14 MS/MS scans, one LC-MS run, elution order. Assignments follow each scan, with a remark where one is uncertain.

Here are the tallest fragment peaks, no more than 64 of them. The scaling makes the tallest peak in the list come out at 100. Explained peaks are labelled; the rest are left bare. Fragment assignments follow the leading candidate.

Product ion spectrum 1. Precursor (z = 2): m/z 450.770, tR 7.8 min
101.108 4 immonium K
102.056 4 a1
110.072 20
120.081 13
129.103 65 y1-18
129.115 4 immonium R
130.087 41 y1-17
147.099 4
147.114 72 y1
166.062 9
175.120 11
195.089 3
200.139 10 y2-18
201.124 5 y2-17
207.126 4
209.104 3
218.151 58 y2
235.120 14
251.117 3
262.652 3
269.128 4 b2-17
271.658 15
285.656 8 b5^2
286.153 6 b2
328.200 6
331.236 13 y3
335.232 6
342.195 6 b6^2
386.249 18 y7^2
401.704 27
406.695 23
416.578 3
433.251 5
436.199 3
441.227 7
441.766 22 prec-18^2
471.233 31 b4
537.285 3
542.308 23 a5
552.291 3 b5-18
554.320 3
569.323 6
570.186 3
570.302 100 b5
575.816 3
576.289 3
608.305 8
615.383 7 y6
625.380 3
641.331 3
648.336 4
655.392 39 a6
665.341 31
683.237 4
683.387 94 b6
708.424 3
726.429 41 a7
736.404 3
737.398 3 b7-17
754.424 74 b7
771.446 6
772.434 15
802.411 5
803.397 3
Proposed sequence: ERGQVLAK
Conf.: very strong, 99%

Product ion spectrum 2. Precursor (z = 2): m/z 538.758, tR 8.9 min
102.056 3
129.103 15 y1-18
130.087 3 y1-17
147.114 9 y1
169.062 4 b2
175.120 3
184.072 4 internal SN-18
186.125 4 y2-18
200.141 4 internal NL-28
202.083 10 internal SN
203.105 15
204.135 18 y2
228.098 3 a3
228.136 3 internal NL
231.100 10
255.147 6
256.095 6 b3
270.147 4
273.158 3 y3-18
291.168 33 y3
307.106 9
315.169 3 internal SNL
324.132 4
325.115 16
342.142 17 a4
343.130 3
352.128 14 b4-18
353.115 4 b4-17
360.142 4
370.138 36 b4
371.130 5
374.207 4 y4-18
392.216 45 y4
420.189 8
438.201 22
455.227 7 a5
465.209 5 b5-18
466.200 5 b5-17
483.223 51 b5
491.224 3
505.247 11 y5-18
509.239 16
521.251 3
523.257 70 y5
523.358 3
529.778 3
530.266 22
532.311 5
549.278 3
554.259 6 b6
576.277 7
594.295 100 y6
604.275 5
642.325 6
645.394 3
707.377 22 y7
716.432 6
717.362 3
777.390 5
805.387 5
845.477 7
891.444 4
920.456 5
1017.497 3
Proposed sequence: E[Dehydrated]GSNLAMTSGK
Conf.: weak, 45%
Lower-ranked matches: EGS[Dehydrated]NLAMTSGK - weak, 40%; something else - very weak, 15%
The fragments leave the site open.

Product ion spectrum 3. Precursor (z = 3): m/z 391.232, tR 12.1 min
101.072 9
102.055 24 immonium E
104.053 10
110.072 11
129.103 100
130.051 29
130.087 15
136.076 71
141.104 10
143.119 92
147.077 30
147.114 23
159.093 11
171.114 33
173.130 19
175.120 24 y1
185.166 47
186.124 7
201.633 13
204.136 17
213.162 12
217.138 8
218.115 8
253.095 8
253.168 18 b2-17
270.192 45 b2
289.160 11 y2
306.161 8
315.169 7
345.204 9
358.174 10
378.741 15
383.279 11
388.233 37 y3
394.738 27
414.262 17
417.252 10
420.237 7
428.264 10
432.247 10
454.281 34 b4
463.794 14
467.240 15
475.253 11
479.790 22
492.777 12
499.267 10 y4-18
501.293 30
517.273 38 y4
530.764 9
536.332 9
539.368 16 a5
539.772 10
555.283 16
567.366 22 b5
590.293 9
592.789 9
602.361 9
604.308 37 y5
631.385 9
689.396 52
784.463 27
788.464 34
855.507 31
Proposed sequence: LRPSLSEVNR via the M+1 peak
Conf.: strong, 90%

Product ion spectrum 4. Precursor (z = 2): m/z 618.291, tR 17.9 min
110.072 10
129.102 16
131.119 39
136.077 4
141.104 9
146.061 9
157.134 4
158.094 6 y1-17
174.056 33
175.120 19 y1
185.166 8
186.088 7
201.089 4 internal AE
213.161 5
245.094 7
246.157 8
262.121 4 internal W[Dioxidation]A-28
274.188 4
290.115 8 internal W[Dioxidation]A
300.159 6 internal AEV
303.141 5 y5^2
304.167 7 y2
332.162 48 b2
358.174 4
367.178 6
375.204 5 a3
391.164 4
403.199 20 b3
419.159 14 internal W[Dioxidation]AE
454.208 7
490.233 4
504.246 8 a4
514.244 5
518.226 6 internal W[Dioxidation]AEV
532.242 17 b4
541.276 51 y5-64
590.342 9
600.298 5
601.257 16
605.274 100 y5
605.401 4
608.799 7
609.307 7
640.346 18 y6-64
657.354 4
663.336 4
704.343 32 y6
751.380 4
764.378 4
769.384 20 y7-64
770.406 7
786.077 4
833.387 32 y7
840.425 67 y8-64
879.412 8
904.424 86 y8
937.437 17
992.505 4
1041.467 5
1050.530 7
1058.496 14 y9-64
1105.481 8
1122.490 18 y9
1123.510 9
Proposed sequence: IW[Dioxidation]AEVPM[Oxidation]GER
Conf.: strong, 85%
Lower-ranked matches: something else - very weak, 15%

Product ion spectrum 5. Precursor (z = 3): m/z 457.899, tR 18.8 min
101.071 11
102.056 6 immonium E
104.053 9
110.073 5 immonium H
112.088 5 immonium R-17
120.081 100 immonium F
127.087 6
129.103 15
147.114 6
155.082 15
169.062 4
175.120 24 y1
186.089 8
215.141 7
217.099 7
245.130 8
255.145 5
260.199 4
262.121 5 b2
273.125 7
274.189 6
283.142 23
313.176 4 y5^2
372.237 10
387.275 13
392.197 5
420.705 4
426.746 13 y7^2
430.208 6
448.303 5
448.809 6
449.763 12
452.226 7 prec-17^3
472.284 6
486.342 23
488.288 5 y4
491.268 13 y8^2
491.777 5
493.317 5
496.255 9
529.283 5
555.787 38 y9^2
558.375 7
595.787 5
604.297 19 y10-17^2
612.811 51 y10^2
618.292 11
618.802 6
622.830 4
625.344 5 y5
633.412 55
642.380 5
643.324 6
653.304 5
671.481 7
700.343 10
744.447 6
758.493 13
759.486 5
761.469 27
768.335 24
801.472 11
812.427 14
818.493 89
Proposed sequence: FNEEARHALER
Conf.: very strong, 99%

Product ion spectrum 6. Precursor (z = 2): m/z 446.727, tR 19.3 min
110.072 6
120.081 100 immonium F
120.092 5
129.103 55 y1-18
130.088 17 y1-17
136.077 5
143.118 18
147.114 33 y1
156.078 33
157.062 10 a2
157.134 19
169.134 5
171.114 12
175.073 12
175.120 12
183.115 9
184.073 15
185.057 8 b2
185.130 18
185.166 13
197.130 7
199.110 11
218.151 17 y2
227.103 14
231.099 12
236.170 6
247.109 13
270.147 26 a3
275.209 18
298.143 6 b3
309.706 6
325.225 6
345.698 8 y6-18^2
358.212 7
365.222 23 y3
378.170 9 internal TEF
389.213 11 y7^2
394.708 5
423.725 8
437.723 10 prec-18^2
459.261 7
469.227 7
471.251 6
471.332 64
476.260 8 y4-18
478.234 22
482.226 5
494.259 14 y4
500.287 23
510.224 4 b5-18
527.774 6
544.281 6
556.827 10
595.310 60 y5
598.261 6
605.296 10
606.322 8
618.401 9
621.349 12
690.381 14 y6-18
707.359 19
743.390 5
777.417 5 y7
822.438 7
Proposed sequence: DS[Dehydrated]LTEFAK
Conf.: weak, 55%
Lower-ranked matches: D[Dehydrated]SLTEFAK - very weak, 15%; DSLT[Dehydrated]EFAK - very weak, 10%; something else - very weak, 20%
The fragments leave the site open.

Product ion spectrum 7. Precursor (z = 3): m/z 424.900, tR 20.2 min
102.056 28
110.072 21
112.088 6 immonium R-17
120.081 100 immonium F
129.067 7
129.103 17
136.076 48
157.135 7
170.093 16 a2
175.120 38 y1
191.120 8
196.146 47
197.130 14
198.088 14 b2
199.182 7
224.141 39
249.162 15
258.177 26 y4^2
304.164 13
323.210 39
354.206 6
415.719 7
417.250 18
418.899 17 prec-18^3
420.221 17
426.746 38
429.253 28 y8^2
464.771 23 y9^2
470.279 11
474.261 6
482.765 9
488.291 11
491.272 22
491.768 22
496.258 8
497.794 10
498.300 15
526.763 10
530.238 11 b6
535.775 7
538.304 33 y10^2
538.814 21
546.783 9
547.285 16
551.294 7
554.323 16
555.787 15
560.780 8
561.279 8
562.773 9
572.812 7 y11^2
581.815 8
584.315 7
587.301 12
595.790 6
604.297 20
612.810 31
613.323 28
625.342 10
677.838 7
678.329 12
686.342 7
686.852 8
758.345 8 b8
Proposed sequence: QS[Dehydrated]FAGGLDAIRR
Conf.: strong, 90%

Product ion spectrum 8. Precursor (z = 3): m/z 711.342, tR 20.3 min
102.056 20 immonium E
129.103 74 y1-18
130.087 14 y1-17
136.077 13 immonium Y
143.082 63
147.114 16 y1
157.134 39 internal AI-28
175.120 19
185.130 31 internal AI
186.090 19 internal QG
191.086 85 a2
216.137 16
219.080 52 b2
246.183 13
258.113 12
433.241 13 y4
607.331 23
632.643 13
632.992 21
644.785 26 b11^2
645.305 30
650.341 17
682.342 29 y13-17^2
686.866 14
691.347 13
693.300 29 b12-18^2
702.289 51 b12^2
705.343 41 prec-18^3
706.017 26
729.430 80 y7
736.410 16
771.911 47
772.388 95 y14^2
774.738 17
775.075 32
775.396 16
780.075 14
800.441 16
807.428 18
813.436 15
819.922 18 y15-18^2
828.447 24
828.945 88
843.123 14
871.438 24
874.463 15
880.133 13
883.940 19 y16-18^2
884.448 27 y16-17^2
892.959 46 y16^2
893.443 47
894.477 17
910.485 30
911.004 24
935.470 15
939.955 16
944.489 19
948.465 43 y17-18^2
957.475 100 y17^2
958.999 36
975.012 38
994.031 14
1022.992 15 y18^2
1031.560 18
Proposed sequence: SMEQIYEGAIKDPAKQGTK with a calcium ion in place of two protons (+37.947 Da); the site is not settled
Conf.: weak, 40%
Lower-ranked matches: something else - weak, 60%

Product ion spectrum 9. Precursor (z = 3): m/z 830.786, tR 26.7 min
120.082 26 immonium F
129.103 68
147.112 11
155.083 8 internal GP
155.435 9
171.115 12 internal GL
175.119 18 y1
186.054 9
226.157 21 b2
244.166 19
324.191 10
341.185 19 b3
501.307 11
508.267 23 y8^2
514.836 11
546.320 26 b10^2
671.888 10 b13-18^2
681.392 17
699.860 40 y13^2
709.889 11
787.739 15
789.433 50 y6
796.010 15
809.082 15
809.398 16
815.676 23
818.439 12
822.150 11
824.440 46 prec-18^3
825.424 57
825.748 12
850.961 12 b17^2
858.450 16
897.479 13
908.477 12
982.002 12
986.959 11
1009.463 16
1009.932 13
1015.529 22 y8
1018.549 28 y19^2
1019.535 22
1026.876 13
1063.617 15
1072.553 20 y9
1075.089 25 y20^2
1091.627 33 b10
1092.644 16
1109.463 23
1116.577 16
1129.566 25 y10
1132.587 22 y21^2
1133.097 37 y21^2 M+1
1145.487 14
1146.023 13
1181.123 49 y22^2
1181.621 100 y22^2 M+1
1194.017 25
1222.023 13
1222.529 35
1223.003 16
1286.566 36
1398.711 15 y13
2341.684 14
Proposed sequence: KPDLPDRGLVPTAGGPEPQLEFR via the M+1 peak
Conf.: strong, 90%

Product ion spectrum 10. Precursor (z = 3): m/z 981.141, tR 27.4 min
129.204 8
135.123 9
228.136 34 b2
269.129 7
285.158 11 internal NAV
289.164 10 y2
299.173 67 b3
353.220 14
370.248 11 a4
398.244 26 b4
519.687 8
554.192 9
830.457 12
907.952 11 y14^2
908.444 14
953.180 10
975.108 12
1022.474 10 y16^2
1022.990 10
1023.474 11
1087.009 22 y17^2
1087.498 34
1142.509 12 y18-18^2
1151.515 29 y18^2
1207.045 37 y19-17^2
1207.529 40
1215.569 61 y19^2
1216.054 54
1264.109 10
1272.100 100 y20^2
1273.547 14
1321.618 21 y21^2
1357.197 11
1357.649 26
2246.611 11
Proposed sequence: INAVLQEENDELEQENRELQQENR via the M+1 peak
Conf.: strong, 90%

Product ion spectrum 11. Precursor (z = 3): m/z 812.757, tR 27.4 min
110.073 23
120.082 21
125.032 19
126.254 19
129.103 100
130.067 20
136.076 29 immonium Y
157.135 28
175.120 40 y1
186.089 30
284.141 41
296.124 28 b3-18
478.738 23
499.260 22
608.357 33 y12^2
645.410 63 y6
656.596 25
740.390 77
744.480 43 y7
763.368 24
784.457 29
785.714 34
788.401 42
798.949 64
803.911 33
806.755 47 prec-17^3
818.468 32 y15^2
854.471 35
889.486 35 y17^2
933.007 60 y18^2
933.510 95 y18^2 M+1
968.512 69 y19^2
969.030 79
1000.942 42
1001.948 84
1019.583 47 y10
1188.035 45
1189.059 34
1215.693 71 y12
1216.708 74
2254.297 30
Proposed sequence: ESPWASAAEKYPVGSMVSGKVVR via the M+1 peak
Conf.: strong, 90%

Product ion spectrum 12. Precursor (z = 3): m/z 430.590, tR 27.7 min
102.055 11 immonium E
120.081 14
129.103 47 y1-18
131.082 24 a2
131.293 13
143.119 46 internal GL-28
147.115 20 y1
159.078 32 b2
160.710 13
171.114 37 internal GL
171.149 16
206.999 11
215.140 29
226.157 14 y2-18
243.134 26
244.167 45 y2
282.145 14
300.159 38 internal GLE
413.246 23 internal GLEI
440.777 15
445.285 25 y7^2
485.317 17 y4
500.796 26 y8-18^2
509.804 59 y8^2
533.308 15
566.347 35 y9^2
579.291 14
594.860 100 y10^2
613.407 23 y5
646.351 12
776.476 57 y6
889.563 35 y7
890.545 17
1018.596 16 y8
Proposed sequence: TGLEIYKQLPK
Conf.: very strong, 99%

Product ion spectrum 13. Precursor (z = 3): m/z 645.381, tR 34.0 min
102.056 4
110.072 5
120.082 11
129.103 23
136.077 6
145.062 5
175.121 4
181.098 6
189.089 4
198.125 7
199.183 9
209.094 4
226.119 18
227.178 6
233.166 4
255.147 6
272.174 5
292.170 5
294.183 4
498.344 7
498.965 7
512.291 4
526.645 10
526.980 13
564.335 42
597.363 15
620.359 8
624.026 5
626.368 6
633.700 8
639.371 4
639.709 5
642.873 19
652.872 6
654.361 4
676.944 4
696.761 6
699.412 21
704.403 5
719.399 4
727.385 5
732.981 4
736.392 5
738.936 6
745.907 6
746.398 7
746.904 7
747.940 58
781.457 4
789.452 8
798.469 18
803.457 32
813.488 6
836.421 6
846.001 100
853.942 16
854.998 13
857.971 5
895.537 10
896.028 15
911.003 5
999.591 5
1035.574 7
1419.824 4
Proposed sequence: none found

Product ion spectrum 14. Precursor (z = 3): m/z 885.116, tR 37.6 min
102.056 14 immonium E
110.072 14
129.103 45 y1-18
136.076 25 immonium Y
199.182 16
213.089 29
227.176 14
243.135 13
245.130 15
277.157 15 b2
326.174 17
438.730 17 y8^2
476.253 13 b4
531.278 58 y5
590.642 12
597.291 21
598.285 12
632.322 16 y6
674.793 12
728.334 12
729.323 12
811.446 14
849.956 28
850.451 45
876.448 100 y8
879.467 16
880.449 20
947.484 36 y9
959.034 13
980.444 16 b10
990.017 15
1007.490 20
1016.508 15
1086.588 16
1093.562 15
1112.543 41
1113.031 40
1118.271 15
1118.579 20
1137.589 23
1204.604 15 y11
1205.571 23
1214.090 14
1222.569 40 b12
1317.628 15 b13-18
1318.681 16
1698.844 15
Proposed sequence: YLAQSGSDTGLEILEQAPFTPAESK via the M+1 peak
Conf.: strong, 85%
Lower-ranked matches: something else - very weak, 15%

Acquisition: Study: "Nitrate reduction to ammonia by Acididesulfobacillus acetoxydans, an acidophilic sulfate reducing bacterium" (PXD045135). Material from Acididesulfobacillus acetoxydans was analysed. Conditions of this sample: strain: DSM 29876; material: cells; medium: anoxic basal medium with glycerol and yeast extract; time: mid-exponential phase; treatment: sulfate as electron acceptor (20 mM sulfate). The protein sample was treated with trypsin for digestion. Instrument: Orbitrap Exploris 480 (fragmentation by HCD).